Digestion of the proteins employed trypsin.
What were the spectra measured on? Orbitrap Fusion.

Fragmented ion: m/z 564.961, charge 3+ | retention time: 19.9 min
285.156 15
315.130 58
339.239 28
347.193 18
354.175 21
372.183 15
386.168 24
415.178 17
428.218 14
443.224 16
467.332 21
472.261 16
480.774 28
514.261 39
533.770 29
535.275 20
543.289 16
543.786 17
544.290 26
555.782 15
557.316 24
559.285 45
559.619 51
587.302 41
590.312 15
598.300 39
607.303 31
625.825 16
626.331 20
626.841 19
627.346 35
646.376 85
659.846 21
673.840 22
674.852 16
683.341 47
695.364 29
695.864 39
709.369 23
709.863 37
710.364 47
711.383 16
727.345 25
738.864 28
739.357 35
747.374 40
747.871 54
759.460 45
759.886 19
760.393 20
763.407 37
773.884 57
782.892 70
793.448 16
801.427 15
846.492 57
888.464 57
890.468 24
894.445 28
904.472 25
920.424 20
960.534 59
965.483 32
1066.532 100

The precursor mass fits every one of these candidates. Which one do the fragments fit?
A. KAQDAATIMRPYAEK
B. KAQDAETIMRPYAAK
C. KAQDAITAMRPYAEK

Option C, KAQDAITAMRPYAEK. The counts of b and y ions that match are 15 for A, 8 for B and 19 for C.

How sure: near certain, 99%
Peak assignments: internal-AQD at 315.130, y3 at 347.193, internal-AQDA at 386.168, b4 at 443.224, b5 at 514.261, y9²⁺ at 533.770, b10-NH3²⁺ at 535.275, b10²⁺ at 543.786, p-NH3³⁺ at 559.285, p-NH3³⁺ 13C at 559.619, y10²⁺ at 590.312, y5 at 607.303, y11²⁺ at 625.825, y11²⁺ 13C at 626.331, b6 at 627.346, b12²⁺ at 673.840, y12²⁺ at 683.341, b13²⁺ at 709.369, y13-NH3²⁺ at 738.864, y13²⁺ at 747.374, y13²⁺ 13C at 747.871, y6 at 763.407, b14²⁺ at 773.884, y14²⁺ at 782.892, y7 at 894.445, y8 at 965.483, y9 at 1066.532